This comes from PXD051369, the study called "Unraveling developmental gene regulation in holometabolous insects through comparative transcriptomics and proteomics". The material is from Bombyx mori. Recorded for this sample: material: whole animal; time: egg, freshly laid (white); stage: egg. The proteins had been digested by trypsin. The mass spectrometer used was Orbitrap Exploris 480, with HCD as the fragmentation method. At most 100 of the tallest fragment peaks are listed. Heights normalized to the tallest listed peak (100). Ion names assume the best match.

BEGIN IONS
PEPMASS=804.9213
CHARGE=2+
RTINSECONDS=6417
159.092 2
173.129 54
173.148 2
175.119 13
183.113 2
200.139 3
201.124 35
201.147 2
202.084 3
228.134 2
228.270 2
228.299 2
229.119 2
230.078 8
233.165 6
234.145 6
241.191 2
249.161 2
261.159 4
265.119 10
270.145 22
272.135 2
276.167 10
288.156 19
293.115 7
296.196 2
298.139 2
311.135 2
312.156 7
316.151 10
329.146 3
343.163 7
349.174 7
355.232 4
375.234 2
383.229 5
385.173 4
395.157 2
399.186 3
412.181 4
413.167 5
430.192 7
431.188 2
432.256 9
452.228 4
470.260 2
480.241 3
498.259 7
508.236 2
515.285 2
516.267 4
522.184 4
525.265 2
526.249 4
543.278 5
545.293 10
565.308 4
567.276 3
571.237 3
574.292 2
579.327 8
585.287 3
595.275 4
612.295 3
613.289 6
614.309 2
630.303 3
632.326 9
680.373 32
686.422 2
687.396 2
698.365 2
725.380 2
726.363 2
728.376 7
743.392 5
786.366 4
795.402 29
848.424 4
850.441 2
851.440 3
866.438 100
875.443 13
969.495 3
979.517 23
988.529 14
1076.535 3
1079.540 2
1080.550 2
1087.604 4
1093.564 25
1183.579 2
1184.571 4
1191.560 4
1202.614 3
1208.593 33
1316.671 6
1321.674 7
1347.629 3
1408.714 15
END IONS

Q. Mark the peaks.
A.
mz,ion
175.119,y1 +R
276.167,y2 +T
375.234,y3 +V
432.256,y4 +G
579.327,y5 +F
680.373,y6 +T
795.402,y7 +D
866.438,y8 +A
979.517,y9 +I
1093.564,y10 +N
1208.593,y11 +D
1321.674,y12 +L
1408.714,y13 +S
201.124,b2 +SL
288.156,b3 +S
516.267,b5 +LD
743.392,b7 +NI
848.424,y8-H2O
1076.535,y10-NH3
1191.560,y11-NH3
183.113,b2-H2O
270.145,b3-H2O
383.229,b4-H2O
498.259,b5-H2O
612.295,b6-H2O
613.289,b6-NH3
725.380,b7-H2O
726.363,b7-NH3
173.129,a2
200.139,internal-NI-CO
202.084,internal-DN-CO
228.134,internal-NI
229.119,internal-LD
230.078,internal-DN
298.139,internal-SLD-H2O
316.151,internal-SLD
343.163,internal-LDN
430.192,internal-SLDN

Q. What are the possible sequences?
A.
- SLSLDNIADTFGVTR, fairly high, 90%

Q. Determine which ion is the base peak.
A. m/z 866.438 is y8: the last 8 residues (ADTFGVTR), charge 1+.

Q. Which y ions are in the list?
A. y1, y2, y3, y4, y5, y6, y7, y8, y9, y10, y11, y12 and y13.

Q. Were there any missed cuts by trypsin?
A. No, none.

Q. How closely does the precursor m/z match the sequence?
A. Computed m/z 804.9150, giving +7.8 ppm error.